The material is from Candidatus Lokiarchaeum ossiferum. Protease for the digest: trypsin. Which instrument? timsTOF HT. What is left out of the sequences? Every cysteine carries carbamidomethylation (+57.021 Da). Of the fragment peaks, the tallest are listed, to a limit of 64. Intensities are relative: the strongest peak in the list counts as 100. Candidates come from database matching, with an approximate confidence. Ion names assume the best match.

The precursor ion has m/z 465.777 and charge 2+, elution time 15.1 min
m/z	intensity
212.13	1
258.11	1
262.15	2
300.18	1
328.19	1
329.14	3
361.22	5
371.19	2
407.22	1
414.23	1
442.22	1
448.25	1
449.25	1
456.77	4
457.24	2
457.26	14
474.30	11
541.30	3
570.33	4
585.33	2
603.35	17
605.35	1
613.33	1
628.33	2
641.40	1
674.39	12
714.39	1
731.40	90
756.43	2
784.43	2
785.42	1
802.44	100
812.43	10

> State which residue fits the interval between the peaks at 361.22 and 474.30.
gap=113.08; residue=leucine or isoleucine (L/I); residue mass=113.08

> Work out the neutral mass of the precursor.
Using (m/z − 1.00728) × 2, the mass is 929.539 Da.

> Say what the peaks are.
262.15 (y2 +SR) | 361.22 (y3 +V) | 474.30 (y4 +I) | 603.35 (y5 +E) | 674.39 (y6 +A) | 731.40 (y7 +G) | 802.44 (y8 +A) | 328.19 (b4) | 457.24 (b5 +E) | 570.33 (b6 +I) | 756.43 (b8 +VS) | 585.33 (y5-H2O) | 784.43 (y8-H2O) | 785.42 (y8-NH3) | 456.77 (p-H2O^2+) | 457.26 (p-NH3^2+) | 258.11 (GAE internal) | 371.19 (GAEI internal)

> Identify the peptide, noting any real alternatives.
KAGAEIVSR (99%)

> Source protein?
DNA-binding protein HMt-2 (NEF87_005109, A0ABY6I2C3), residues 19 to 27; number of other genes with the same peptide: 1.

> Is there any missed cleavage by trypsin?
Cleavage was missed after K1, for a total of 1.

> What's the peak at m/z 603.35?
The peak at m/z 603.35 comes from y5, that is, the last 5 residues (EIVSR), charge 1+.